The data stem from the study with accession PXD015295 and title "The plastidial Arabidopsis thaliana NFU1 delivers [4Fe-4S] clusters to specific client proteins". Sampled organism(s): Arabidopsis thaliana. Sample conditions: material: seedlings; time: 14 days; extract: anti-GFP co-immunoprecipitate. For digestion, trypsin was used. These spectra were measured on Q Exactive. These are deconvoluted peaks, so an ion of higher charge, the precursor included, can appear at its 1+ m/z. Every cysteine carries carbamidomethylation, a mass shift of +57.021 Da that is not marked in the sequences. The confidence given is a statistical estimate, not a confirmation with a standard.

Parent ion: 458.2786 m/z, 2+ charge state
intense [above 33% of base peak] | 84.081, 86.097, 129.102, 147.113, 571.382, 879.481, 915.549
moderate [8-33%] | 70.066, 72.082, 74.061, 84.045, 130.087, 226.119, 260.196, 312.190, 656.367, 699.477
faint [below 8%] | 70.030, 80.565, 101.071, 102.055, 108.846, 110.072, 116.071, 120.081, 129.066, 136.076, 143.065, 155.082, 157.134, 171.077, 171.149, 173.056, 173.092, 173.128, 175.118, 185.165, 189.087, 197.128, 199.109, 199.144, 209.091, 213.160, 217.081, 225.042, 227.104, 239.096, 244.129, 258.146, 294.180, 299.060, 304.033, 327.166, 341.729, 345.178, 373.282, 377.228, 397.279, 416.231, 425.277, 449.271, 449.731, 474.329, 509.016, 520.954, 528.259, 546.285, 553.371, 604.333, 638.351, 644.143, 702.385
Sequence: TDKPTLIK
Certainty: firm
Next best: none close
Molecular formula: C41H74N10O13 | Explained intensity: 70% | Cleavages seen: 6 of 7 | Measured neutral mass: 914.543 Da | Order not fixed by the main ion series: T1-D2
Peaks accounted for:
- y1 +K, 147.113
- y2 +I, 260.196
- y3 +L, 373.282
- y4 +T, 474.329
- y5 +P, 571.382
- y6 +K, 699.477
- b2 +TD, 217.081
- b3 +K, 345.178
- b6 +PTL, 656.367
- y1-H2O, 129.102
- y1-NH3, 130.087
- y5-H2O, 553.371
- y6-NH3^2, 341.729
- b3-H2O, 327.166
- b6-H2O, 638.351
- a1, 74.061
- a2, 189.087
- precursor-H2O^2, 449.271
- precursor, 915.549
- internal PT, 199.109
- internal DK, 244.129
- internal PTL-H2O, 294.180
- internal PTL, 312.190
- internal PTLI, 425.277
- imm. P, 70.066
- imm. K-NH3, 84.081
- imm. L/I, 86.097